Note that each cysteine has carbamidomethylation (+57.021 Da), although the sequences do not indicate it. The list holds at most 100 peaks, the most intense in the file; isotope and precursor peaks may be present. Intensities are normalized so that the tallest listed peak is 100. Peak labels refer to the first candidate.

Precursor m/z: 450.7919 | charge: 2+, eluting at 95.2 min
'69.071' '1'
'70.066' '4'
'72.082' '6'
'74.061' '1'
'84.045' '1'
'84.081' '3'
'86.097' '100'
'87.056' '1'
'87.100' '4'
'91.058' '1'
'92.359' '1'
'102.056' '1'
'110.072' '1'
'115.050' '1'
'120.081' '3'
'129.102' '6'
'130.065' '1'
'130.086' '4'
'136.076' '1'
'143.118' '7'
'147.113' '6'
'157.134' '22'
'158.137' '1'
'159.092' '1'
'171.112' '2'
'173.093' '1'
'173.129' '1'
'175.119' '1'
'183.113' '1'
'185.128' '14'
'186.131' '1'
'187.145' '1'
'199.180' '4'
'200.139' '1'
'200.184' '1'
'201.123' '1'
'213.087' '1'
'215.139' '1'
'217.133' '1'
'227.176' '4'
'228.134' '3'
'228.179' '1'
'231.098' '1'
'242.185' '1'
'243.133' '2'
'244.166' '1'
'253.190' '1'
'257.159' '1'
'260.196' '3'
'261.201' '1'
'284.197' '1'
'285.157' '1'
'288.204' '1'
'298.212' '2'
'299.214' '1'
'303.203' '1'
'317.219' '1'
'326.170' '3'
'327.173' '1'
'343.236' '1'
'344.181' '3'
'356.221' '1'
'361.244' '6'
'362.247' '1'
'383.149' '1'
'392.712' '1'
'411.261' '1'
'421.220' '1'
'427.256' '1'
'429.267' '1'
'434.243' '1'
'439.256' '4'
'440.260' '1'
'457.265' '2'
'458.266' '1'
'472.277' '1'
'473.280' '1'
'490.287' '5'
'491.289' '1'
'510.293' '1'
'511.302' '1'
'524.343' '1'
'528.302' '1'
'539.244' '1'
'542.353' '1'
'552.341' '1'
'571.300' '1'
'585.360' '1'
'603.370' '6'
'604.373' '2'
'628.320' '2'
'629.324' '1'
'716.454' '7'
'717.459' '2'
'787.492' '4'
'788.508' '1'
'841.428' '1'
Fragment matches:
- 86.097: immonium L/I
- 157.134: a2
- 185.128: b2
- 716.454: y6
- 603.370: y5
- 147.113: y1
- 129.102: y1-H2O
- 361.244: y3
- 490.287: y4
- 199.180: internal LL-CO
- 87.100: immonium L/I M+1
- 227.176: internal LL
- 787.492: y7
- 130.086: y1-NH3
- 260.196: y2
- 326.170: internal LET-H2O
- 84.081: immonium K-NH3
- 344.181: internal LET
- 457.265: internal LLET
- 717.459: y6 M+1
- 243.133: internal LE
- 298.212: b3
- 604.373: y5 M+1
- 187.145: internal TI-CO
- 472.277: y4-H2O
- 158.137: a2 M+1
- 213.087: internal ET-H2O
- 215.139: internal TI
- 186.131: b2 M+1
- 362.247: y3 M+1
- 231.098: internal ET
- 491.289: y4 M+1
- 473.280: y4-H2O M+1
- 261.201: y2 M+1
- 585.360: y5-H2O
- 102.056: immonium E
- 84.045: immonium E-H2O
- 74.061: immonium T
- 427.256: internal ALLE
- 327.173: internal LET-H2O M+1
- 228.179: internal LL M+1
- 458.266: internal LLET M+1
- 343.236: y3-H2O
- 200.184: internal LL-CO M+1
- 299.214: b3 M+1
- 242.185: y2-H2O
Candidates, best first:
1. LALLETIK | near certain, 99%
Chemical formula: C42H77N9O12; Error: +0.1 ppm; Intensity explained: 80%; Backbone bonds with an ion: 7 of 7; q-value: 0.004; Measured neutral mass: 899.569 Da

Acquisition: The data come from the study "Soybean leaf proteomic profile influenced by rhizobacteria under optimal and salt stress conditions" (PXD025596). Taxonomy: Glycine max. Recorded for this sample: material: leaf; setting: growth chamber, vermiculite; time: 28 days after planting. The protease used was trypsin. Measurements were performed with Q Exactive HF as the instrument.